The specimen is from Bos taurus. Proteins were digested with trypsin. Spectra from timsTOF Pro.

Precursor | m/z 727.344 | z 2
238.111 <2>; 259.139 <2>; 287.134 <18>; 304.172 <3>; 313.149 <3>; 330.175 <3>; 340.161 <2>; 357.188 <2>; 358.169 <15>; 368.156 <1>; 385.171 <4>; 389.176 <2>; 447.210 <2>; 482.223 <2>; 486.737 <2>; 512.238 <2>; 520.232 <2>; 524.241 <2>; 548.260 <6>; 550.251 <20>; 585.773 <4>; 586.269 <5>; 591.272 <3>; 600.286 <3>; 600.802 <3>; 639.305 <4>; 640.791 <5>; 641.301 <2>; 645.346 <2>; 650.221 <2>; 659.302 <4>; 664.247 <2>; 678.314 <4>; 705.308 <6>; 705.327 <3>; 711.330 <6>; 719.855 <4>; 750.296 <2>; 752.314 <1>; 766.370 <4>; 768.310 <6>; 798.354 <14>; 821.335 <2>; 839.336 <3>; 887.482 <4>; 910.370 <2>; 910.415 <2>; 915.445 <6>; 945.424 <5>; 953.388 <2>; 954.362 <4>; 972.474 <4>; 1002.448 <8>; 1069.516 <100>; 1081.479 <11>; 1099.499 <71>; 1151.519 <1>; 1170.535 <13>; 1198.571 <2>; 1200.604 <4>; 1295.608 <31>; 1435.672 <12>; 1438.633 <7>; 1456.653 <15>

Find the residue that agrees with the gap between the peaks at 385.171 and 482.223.
The step is 97.052; proline (P) has residue mass 97.053 and matches it.

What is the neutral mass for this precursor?
From (m/z − 1.00728) × 2 we get 1452.673 Da.

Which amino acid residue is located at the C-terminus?
R = arginine.

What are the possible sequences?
{"GTPEPGPLNATDER": "99%"}

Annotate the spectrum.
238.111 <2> unassigned; 259.139 <2> unassigned; 287.134 <18> y2-NH3; 304.172 <3> unassigned; 313.149 <3> unassigned; 330.175 <3> unassigned; 340.161 <2> unassigned; 357.188 <2> unassigned; 358.169 <15> unassigned; 368.156 <1> unassigned; 385.171 <4> b4; 389.176 <2> unassigned; 447.210 <2> unassigned; 482.223 <2> b5; 486.737 <2> y9^2; 512.238 <2> unassigned; 520.232 <2> y4; 524.241 <2> unassigned; 548.260 <6> unassigned; 550.251 <20> unassigned; 585.773 <4> unassigned; 586.269 <5> unassigned; 591.272 <3> y5; 600.286 <3> unassigned; 600.802 <3> unassigned; 639.305 <4> y12-H2O^2; 640.791 <5> unassigned; 641.301 <2> unassigned; 645.346 <2> unassigned; 650.221 <2> unassigned; 659.302 <4> unassigned; 664.247 <2> unassigned; 678.314 <4> unassigned; 705.308 <6> y6; 705.327 <3> unassigned; 711.330 <6> unassigned; 719.855 <4> unassigned; 750.296 <2> unassigned; 752.314 <1> unassigned; 766.370 <4> unassigned; 768.310 <6> unassigned; 798.354 <14> unassigned; 821.335 <2> unassigned; 839.336 <3> unassigned; 887.482 <4> unassigned; 910.370 <2> unassigned; 910.415 <2> unassigned; 915.445 <6> y8; 945.424 <5> unassigned; 953.388 <2> unassigned; 954.362 <4> unassigned; 972.474 <4> y9; 1002.448 <8> unassigned; 1069.516 <100> y10; 1081.479 <11> unassigned; 1099.499 <71> unassigned; 1151.519 <1> unassigned; 1170.535 <13> unassigned; 1198.571 <2> y11; 1200.604 <4> unassigned; 1295.608 <31> y12; 1435.672 <12> unassigned; 1438.633 <7> unassigned; 1456.653 <15> unassigned

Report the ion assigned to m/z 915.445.
m/z: 915.445 | Ion: y8 | Description: the last 8 residues (PLNATDER), charge 1+

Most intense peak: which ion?
m/z 1069.516 is y10: the last 10 residues (PGPLNATDER), charge 1+.

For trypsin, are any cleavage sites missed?
Missed sites: 0.

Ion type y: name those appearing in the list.
y4, y5, y6, y8, y9, y10, y11 and y12.